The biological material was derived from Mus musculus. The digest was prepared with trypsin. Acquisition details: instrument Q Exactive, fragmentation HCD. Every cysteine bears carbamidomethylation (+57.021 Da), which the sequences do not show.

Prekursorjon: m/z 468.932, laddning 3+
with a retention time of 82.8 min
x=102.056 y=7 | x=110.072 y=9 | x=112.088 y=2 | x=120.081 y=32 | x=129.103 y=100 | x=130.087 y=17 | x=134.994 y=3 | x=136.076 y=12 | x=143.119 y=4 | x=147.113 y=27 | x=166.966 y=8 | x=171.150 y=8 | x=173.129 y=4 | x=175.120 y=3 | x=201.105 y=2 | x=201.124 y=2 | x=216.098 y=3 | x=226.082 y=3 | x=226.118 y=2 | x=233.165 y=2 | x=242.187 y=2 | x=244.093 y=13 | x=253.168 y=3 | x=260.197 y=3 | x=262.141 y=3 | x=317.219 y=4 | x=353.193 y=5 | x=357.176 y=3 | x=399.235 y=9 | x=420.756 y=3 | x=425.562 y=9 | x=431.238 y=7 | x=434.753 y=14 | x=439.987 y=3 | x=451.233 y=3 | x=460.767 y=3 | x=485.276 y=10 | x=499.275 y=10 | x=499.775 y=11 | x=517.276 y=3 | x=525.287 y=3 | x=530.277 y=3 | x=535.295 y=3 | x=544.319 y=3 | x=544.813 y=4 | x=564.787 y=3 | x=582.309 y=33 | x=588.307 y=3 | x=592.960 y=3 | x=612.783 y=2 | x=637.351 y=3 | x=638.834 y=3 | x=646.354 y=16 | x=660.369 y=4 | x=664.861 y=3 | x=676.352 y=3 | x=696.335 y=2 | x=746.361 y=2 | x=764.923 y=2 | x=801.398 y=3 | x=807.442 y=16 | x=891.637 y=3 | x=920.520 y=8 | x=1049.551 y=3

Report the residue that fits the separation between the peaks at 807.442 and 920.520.
The difference is 113.078, which corresponds to leucine or isoleucine (L/I), residue mass 113.084.

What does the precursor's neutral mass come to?
1403.774 Da, which is the difference m/z − 1.00728 multiplied by 3.

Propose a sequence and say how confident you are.
LKNELFQ[Deamidated]RLDK 98%

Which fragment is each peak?
immonium E 102.056, immonium R-NH3 112.088, immonium F 120.081, y1-H2O 129.103, y1-NH3 130.087, y1 147.113, b2 242.187, y2 262.141, internal-NEL 357.176, internal-Q[Deamidated]RL 399.235, y10+++ 431.238, y7++ 460.767, b4 485.276, y8++ 525.287, y9++ 582.309, y10-H2O++ 637.351, y10++ 646.354, y5 660.369, y6 807.442, y7 920.520